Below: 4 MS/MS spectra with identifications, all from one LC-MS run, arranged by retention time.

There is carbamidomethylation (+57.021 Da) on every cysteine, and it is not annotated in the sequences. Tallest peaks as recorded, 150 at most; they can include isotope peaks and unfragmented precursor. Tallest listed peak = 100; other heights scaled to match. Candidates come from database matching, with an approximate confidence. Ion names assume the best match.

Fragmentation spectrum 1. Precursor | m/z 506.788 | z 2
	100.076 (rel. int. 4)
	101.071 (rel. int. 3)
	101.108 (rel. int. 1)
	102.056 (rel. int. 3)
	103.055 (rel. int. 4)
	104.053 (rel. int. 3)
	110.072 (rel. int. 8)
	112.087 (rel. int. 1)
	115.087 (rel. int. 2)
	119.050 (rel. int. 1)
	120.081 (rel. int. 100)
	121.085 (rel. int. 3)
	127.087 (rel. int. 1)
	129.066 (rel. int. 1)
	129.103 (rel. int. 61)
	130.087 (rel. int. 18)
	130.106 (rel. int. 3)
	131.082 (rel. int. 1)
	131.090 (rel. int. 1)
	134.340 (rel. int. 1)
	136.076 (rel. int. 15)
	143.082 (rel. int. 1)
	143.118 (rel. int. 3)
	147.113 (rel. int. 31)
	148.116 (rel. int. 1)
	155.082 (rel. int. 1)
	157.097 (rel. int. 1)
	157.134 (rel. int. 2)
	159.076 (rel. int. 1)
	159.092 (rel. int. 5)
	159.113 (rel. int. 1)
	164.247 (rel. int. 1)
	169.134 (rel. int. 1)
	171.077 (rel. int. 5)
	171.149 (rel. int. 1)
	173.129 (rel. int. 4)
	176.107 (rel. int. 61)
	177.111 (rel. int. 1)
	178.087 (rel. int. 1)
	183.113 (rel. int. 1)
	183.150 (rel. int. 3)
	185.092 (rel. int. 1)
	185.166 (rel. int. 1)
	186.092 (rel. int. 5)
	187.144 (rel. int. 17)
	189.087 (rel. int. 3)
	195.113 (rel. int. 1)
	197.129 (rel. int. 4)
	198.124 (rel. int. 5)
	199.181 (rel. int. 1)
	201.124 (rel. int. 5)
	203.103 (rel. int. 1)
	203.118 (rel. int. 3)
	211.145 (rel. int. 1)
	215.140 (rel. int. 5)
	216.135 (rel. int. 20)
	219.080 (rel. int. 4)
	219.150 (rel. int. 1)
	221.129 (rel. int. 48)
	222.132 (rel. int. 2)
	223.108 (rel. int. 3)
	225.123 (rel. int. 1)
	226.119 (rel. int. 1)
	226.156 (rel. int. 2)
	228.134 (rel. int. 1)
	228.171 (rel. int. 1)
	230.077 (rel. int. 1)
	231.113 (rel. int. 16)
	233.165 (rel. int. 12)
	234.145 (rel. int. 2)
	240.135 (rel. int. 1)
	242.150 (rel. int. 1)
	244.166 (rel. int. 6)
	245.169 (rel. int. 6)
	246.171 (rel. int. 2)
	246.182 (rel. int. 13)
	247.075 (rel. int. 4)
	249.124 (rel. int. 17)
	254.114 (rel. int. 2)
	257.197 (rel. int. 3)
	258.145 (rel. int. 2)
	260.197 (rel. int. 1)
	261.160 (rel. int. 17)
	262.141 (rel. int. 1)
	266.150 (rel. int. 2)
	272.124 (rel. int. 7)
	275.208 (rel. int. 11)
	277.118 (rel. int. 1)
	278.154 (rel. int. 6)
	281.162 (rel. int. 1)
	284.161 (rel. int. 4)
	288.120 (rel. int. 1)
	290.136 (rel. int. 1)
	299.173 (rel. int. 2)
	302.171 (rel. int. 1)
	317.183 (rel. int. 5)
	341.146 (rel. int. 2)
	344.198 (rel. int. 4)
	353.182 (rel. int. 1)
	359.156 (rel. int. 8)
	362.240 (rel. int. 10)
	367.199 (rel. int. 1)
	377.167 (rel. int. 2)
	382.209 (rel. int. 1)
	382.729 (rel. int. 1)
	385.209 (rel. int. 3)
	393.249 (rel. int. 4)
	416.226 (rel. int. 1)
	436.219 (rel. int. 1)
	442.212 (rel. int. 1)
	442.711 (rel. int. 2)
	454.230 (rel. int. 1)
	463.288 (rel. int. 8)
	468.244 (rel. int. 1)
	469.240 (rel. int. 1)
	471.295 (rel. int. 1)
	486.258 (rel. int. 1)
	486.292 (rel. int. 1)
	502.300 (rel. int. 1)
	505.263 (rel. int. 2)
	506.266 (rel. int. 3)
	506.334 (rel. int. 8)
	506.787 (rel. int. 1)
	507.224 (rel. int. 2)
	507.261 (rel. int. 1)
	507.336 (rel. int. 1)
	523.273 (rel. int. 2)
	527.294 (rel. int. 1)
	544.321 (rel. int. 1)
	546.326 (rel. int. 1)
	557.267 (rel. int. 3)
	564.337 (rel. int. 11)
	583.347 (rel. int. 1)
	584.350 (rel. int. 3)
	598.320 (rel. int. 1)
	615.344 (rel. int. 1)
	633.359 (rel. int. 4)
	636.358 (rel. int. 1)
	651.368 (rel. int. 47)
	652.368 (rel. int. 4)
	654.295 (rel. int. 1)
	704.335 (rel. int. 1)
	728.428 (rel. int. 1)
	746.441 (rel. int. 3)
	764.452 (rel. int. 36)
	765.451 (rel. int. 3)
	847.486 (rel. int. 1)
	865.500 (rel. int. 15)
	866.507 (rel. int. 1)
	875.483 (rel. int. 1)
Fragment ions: K immonium (101.108), F immonium (120.081), F immonium M+1 (121.085), y1-H2O (129.103), y1-NH3 (130.087), y1-H2O M+1 (130.106), y1-NH3 M+1 (131.090), y1 (147.113), y1 M+1 (148.116), int. ST-H2O (171.077), int. IS-CO (173.129), int. IS-H2O (183.113), int. TT-H2O (185.092), int. TI-CO (187.144), int. ST (189.087), int. TI-H2O (197.129), int. SK-H2O (198.124), int. IS (201.124), int. TT (203.103), int. TI (215.140), int. SK (216.135), a2 (221.129), a2 M+1 (222.132), b2-H2O (231.113), b2 (249.124), y2-H2O (257.197), int. STT-H2O (272.124), y2 (275.208), int. TIS-H2O (284.161), int. STT (290.136), int. TIS (302.171), y6-H2O++ (317.183), b3-H2O (344.198), y3 (362.240), int. STTS (377.167), y7++ (382.729), y4 (463.288), precursor++ (506.787), y5-H2O (546.326), y5 (564.337), y6-H2O (633.359), y6 (651.368), y6 M+1 (652.368), y7-H2O (746.441), y7 (764.452), y7 M+1 (765.451), y8-H2O (847.486), y8 (865.500), y8 M+1 (866.507)
Potential peptides: {"FTISTTSKK": "99%"}
PTMs: none; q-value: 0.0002; Protein match: Protein DOP1B (Dop1b, Q3UHQ6)

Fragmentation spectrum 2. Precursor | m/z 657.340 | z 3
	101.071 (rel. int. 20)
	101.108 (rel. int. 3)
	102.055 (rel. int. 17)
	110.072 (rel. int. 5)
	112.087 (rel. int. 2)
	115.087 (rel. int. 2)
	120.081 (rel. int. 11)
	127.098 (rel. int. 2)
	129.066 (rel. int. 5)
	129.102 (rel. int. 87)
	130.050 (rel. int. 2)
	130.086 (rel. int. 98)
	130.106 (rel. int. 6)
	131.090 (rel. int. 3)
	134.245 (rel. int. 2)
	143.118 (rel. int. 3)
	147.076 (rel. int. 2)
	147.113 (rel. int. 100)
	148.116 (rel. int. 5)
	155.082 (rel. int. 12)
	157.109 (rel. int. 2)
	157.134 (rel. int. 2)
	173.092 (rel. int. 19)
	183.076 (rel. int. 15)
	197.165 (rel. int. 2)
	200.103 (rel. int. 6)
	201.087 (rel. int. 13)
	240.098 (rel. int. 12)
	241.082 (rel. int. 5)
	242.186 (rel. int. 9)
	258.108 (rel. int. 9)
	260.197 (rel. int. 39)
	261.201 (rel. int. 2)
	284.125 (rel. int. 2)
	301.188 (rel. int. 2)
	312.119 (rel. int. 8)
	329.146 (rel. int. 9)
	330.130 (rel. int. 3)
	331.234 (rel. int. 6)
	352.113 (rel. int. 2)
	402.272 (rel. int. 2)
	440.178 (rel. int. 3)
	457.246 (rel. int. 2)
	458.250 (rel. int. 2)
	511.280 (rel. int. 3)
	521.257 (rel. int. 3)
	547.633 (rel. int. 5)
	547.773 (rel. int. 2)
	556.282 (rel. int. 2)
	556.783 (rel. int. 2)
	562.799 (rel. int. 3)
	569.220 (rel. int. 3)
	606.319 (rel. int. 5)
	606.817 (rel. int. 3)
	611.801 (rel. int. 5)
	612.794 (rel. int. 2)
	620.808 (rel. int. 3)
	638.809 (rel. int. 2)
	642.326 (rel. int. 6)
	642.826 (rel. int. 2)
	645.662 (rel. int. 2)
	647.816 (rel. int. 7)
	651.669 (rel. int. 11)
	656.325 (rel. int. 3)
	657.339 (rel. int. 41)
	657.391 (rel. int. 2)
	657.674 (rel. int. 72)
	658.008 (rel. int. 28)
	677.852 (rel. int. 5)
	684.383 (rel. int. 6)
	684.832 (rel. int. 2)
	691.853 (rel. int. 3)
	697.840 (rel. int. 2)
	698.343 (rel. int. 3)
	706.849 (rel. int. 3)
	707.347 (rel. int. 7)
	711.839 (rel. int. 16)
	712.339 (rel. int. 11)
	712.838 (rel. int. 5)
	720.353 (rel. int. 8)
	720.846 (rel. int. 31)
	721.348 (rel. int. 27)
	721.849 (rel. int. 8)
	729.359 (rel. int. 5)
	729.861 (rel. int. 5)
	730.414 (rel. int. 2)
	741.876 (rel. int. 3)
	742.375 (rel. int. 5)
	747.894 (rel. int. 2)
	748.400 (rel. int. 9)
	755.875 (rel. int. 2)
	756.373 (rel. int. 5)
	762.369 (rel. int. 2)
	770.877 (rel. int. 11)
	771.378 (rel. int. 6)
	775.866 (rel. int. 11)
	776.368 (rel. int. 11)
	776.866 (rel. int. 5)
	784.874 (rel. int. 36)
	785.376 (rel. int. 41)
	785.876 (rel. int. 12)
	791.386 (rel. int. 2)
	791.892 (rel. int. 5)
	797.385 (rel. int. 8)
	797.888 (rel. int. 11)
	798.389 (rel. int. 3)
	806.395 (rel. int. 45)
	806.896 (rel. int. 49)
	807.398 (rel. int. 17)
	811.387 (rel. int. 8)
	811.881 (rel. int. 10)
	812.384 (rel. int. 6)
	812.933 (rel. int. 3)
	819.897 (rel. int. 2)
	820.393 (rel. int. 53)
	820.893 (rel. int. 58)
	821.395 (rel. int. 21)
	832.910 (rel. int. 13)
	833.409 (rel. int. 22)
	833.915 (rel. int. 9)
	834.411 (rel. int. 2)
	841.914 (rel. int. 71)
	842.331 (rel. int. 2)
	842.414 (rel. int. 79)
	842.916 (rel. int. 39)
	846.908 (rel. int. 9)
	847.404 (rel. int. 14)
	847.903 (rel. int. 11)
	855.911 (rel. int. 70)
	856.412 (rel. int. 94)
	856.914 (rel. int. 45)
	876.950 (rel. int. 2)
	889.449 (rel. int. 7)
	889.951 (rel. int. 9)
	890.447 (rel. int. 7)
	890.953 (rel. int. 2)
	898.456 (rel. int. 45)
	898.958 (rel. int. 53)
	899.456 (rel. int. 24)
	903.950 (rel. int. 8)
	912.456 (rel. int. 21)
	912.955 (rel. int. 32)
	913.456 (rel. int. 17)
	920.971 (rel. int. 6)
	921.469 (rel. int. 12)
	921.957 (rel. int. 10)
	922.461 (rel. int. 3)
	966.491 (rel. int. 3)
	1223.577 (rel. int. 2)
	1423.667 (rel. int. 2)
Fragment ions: Q immonium (101.071), K immonium (101.108), a1 (102.055), R-NH3 immonium (112.087), y1-H2O (129.102), y1-NH3 (130.086), y1-H2O M+1 (130.106), y1-NH3 M+1 (131.090), y1 (147.113), y1 M+1 (148.116), a2 (173.092), b2-H2O (183.076), int. AQ (200.103), b2 (201.087), int. EQ-H2O (240.098), y2-H2O (242.186), int. EQ (258.108), y2 (260.197), y2 M+1 (261.201), b3-H2O (312.119), int. AEQ (329.146), b3 (330.130), y3 (331.234), y4 (402.272), b4-H2O (440.178), b9++ (521.257), y15+++ (547.633), b10-H2O++ (547.773), b5-H2O (569.220), b11-H2O++ (611.801), b11++ (620.808), b12-NH3++ (647.816), precursor-NH3+++ (651.669), precursor+++ (657.339), precursor+++ M+1 (657.674), precursor+++ M+2 (658.008), b13-H2O++ (711.839), b13-H2O++ M+1 (712.339), b13-H2O++ M+2 (712.838), b13++ (720.846), b13++ M+1 (721.348), b13++ M+2 (721.849), y7 (730.414), y14-NH3++ (748.400), b14-H2O++ (775.866), b14-H2O++ M+1 (776.368), b14-H2O++ M+2 (776.866), b14++ (784.874), b14++ M+1 (785.376), b14++ M+2 (785.876), b15-H2O++ (811.387), b15-NH3++ (811.881), b15-NH3++ M+1 (812.384), b15++ (820.393), b15++ M+1 (820.893), b15++ M+2 (821.395), b16-H2O++ (846.908), b16-NH3++ (847.404), b16-NH3++ M+1 (847.903), b16++ (855.911), b16++ M+1 (856.412), b16++ M+2 (856.914), y16-NH3++ (876.950), b17++ (912.456), b17++ M+1 (912.955), b17++ M+2 (913.456), b11-NH3 (1223.577), b13-NH3 (1423.667)
Potential peptides: {"EAEQEAARRAQAEQAALK": "99%"}
PTMs: none; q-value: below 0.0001; Protein match: Plectin (Plec, Q9QXS1)

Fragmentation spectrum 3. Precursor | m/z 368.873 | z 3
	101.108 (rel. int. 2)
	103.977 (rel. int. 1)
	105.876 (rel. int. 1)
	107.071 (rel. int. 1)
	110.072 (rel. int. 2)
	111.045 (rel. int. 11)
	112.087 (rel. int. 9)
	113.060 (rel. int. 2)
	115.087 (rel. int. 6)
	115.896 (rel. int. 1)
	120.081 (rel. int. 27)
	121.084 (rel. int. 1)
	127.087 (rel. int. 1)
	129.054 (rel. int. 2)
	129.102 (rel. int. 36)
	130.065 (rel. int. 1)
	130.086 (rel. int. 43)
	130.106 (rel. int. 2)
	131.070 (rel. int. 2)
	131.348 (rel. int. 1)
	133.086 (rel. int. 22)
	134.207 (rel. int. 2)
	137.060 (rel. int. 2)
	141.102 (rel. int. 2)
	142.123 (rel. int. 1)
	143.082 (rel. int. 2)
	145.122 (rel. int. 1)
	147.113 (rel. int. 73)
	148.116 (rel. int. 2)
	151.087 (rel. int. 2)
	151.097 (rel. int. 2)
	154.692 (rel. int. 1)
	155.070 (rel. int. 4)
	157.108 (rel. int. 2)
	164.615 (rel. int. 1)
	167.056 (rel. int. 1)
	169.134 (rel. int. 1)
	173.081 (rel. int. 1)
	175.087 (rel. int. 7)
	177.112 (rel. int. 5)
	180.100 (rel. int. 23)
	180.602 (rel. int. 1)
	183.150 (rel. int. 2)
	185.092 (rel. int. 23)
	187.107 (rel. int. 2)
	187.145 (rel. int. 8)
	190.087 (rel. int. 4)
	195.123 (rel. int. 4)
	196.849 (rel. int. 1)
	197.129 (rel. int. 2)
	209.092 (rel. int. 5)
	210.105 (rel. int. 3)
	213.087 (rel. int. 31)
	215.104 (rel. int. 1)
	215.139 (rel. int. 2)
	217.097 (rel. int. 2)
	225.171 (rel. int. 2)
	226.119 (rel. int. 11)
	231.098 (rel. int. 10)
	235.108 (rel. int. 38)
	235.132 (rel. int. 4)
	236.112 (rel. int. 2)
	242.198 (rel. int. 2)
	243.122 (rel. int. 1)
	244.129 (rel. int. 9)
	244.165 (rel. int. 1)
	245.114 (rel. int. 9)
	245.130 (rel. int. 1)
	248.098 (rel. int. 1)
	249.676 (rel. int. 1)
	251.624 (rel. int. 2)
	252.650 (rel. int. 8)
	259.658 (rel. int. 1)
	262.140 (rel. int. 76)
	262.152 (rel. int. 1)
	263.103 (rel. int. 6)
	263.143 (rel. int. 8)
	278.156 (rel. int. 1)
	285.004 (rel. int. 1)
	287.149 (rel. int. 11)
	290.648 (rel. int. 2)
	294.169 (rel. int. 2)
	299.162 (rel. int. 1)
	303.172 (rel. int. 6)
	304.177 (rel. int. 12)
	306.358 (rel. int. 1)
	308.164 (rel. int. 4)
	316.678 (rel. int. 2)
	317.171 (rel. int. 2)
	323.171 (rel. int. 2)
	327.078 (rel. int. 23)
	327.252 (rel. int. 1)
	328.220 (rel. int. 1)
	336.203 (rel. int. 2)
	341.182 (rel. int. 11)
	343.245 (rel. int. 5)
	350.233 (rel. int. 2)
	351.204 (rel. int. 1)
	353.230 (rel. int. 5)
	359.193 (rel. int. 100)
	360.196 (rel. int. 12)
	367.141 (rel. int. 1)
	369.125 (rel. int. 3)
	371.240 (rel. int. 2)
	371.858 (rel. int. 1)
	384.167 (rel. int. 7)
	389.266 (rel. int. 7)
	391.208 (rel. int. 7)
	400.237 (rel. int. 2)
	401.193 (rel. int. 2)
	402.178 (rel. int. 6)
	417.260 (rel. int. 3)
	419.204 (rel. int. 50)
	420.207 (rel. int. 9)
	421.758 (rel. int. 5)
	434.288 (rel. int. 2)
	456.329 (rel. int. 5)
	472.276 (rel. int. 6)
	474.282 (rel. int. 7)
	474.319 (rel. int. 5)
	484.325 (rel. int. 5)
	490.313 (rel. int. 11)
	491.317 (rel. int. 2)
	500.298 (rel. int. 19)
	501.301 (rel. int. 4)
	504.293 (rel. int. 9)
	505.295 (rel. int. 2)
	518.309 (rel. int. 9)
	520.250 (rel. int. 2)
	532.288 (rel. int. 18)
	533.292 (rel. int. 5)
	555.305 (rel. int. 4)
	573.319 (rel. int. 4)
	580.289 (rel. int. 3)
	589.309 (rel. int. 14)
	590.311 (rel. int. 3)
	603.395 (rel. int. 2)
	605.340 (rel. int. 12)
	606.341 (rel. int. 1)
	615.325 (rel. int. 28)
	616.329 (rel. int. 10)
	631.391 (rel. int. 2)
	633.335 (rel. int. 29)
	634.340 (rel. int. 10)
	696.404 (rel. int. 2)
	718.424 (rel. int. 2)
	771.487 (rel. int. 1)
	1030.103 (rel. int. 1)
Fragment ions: K immonium (101.108), R-NH3 immonium (112.087), F immonium (120.081), F immonium M+1 (121.084), y1-H2O (129.102), y1-NH3 (130.086), y1-H2O M+1 (130.106), y1 (147.113), y1 M+1 (148.116), y3++ (180.100), y3++ M+1 (180.602), int. PD-CO (185.092), int. IT-CO (187.145), int. IT-H2O (197.129), b3++ (210.105), int. PD (213.087), int. IT (215.139), a2 (235.108), a2 M+1 (236.112), y2-H2O (244.129), y2-NH3 (245.114), y2-H2O M+1 (245.130), y2 (262.140), b2 (263.103), y2 M+1 (263.143), int. FR (304.177), b5-H2O++ (308.164), b5++ (317.171), y3-H2O (341.182), int. RIT-H2O (353.230), y3 (359.193), y3 M+1 (360.196), int. RIT (371.240), a3 (391.208), b3-H2O (401.193), b3-NH3 (402.178), int. FRI (417.260), b3 (419.204), b3 M+1 (420.207), y7++ (421.758), y4 (472.276), int. RITL (484.325), a4 (504.293), a4 M+1 (505.295), int. FRIT (518.309), b4 (532.288), b4 M+1 (533.292), y5 (573.319), a5 (605.340), a5 M+1 (606.341), b5-H2O (615.325), b5-H2O M+1 (616.329), b5 (633.335), b5 M+1 (634.340)
Potential peptides: {"DFRITLPDK": "99%"}
PTMs: none; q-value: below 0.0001; Protein match: Transmembrane protein 51 (Tmem51, Q99LG1)

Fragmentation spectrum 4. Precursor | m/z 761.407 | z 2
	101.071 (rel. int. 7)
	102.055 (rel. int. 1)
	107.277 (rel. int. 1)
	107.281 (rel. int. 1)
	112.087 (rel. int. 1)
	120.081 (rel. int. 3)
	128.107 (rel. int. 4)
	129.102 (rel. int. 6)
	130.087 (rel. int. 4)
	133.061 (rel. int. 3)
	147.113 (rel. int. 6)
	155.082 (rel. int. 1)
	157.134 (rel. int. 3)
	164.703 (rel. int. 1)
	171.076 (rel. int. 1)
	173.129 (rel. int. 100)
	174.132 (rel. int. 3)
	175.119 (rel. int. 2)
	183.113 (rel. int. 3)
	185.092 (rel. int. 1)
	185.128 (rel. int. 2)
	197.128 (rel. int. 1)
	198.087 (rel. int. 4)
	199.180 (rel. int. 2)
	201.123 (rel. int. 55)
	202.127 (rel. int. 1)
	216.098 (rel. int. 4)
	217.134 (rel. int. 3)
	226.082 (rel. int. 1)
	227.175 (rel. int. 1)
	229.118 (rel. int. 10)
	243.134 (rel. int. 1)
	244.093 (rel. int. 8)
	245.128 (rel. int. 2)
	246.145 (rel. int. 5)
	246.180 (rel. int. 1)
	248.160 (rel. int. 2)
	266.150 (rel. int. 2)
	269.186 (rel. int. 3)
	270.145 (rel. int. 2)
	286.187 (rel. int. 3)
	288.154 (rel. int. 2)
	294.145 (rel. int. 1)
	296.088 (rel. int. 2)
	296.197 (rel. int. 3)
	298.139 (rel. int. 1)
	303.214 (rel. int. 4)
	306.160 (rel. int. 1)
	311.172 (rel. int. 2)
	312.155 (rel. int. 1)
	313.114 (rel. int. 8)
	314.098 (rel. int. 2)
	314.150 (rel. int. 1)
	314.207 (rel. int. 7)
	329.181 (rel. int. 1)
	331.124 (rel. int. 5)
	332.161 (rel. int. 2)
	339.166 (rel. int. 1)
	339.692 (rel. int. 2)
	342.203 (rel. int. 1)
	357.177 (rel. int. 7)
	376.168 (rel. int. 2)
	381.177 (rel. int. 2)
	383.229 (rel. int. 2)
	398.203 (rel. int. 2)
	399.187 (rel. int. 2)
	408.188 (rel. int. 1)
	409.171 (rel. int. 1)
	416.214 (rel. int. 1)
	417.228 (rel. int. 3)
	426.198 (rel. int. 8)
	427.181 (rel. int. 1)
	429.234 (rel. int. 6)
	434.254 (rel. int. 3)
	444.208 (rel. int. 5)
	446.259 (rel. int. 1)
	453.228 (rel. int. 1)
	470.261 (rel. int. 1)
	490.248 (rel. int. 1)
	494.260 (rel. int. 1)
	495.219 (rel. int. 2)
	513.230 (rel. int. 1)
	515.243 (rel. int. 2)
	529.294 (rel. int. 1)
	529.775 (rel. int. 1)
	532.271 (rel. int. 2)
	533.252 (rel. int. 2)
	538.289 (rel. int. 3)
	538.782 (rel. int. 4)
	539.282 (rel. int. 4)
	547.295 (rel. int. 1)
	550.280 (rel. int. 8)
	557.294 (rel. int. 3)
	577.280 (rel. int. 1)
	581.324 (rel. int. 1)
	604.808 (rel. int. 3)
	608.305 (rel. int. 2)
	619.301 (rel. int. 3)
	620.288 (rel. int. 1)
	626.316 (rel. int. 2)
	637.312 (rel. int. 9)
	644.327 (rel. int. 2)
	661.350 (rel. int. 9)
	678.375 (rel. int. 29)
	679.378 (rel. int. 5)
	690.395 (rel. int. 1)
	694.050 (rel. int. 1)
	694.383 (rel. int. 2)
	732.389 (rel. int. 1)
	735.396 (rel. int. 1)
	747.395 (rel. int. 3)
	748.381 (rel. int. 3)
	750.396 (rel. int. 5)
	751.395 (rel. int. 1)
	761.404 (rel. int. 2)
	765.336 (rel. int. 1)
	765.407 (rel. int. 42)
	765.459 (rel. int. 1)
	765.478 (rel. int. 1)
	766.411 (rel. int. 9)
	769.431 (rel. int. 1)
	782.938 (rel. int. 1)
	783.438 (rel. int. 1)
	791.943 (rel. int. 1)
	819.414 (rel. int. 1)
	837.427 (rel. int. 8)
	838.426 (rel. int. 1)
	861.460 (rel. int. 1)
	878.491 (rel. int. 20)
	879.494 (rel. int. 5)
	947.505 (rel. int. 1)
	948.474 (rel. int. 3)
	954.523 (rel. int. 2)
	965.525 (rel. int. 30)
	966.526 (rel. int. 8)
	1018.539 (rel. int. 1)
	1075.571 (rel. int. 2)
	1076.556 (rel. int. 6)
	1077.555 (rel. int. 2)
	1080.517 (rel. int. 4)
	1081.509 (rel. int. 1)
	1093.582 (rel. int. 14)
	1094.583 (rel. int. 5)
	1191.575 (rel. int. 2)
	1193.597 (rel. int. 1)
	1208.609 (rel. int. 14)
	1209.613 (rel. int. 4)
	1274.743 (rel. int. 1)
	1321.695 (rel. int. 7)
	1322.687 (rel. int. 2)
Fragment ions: Q immonium (101.071), R-NH3 immonium (112.087), F immonium (120.081), y1-H2O (129.102), y1-NH3 (130.087), y1 (147.113), a2 (173.129), a2 M+1 (174.132), b2-H2O (183.113), int. SP (185.092), int. QS-H2O (198.087), int. IL-CO (199.180), b2 (201.123), b2 M+1 (202.127), int. QS (216.098), int. PF-CO (217.134), int. IL (227.175), int. LD (229.118), int. DQ (244.093), int. PF (245.128), int. SIS-H2O (270.145), y2-NH3 (286.187), int. SIS (288.154), b3-H2O (296.197), y2 (303.214), int. QSI-H2O (311.172), int. DQS-H2O (313.114), int. SPF-H2O (314.150), b3 (314.207), int. QSI (329.181), int. DQS (331.124), int. SPF (332.161), int. ILD (342.203), int. LDQ (357.177), int. PFM (376.168), int. QSIS (416.214), y3-NH3 (417.228), b4 (429.234), y3 (434.254), int. LDQS (444.208), int. ILDQ (470.261), a5 (529.294), int. PFMR (532.271), y9-H2O++ (538.289), y9-NH3++ (538.782), y9-NH3++ M+1 (539.282), y9++ (547.295), b5 (557.294), y4 (581.324), y10++ (604.808), b6-H2O (626.316), b6 (644.327), y11++ (661.350), y5 (678.375), y5 M+1 (679.378), y6-H2O (747.395), y6-NH3 (748.381), precursor++ (761.404), y6 (765.407), y6 M+1 (766.411), y7-NH3 (861.460), y7 (878.491), y7 M+1 (879.494), y8-H2O (947.505), y8 (965.525), y8 M+1 (966.526), y9-H2O (1075.571), y9-NH3 (1076.556), y9-NH3 M+1 (1077.555), y9 (1093.582), y9 M+1 (1094.583), y10-NH3 (1191.575), y10 (1208.609), y10 M+1 (1209.613), y11 (1321.695), y11 M+1 (1322.687)
Potential peptides: {"SILDQSISPFMRK": "99%"}
PTMs: none; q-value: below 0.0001; Protein match: Sulfotransferase 1C2 (Sult1c2, Q9D939)

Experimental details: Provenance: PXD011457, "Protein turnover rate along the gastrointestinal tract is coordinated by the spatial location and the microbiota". The analysed material came from Mus musculus. Protease used: trypsin. The fragmentation method was HCD.